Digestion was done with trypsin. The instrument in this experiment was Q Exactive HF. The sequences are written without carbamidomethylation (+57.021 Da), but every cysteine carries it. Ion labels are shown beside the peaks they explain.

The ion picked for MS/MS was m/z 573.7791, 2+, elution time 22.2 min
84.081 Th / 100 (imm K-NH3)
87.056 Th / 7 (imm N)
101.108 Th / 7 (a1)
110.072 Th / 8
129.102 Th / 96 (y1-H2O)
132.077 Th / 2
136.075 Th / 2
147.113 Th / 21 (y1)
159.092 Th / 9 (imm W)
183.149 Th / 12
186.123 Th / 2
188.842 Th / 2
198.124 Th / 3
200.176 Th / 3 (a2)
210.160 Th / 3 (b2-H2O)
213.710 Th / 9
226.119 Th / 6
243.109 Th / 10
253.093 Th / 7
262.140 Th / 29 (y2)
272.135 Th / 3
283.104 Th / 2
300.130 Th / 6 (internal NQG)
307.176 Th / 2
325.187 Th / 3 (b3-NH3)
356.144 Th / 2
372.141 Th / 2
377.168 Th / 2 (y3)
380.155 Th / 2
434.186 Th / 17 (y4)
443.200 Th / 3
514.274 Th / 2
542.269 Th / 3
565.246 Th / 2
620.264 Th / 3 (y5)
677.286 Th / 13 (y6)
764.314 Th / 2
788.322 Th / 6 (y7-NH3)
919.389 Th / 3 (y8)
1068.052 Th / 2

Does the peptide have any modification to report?
Nope.

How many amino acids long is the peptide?
Its length is 10 residues.

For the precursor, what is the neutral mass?
1145.544 Da = 2 × (m/z − 1.00728).

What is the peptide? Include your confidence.
KVNQGWGDDK
Est. probability: 0.99

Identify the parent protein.
Suppressor protein STM1 (STM1, P39015), residues 105 to 114.

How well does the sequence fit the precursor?
Computed m/z 573.7805, giving -2.5 ppm error.